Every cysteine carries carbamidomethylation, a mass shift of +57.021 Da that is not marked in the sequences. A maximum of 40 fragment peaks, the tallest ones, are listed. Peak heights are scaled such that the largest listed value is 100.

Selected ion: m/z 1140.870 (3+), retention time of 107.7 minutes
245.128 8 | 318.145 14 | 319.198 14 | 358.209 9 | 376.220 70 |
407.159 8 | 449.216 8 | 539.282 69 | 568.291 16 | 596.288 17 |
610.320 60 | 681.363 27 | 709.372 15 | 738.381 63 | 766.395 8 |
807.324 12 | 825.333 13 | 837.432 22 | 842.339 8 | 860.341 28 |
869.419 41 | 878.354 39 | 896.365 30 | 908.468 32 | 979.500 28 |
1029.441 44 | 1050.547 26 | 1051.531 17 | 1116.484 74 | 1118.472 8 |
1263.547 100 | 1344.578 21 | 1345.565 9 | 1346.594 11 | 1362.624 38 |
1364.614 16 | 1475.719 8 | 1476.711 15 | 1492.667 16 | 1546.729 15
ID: STFSGDETAPFFGFLGAAAALVFSCMGAAYGTAK
Confidence: probable, 90%
Not ruled out: nothing close
Formula: C156H226N36O47S2; Monoisotopic mass: 3419.5843 Da; Matched intensity: 77%; Bond coverage: 16 of 33; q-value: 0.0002; Neutral mass: 3419.588 Da; Stretches of unproven order: S1-T8, P10-G13, F14-A19, T32-K34
Marked peaks: 1263.547 -> y12, 1116.484 -> y11, 376.220 -> y4, 539.282 -> y5, 738.381 -> y8, 610.320 -> y6, 1029.441 -> y10, 869.419 -> y9, 878.354 -> b9-H2O, 1362.624 -> y13, 896.365 -> b9, 681.363 -> y7, 1344.578 -> b13, 596.288 -> internal PFFGF, 1546.729 -> y15, 1476.711 -> y14 isotope, 709.372 -> internal PFFGFL, 318.145 -> b3-H2O, 319.198 -> y3, 825.333 -> b8, 807.324 -> b8-H2O, 358.209 -> y4-H2O, 1475.719 -> y14, 407.159 -> internal FSGD, 245.128 -> internal PF, 449.216 -> internal PFFG

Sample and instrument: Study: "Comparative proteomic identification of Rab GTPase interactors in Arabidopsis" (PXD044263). Taxonomy: Arabidopsis thaliana. Sample conditions: strain: Col-0; material: roots; treatment: naphthyl acetic acid; dose: 5 µM; time: 3 days after treatment (17 days growth); medium: 0.3x Murashige and Skoog, 1% sucrose, liquid; extract: anti-GFP co-immunoprecipitation of crosslinked microsomes. Protease: trypsin. Tandem mass spectra were obtained on Q Exactive.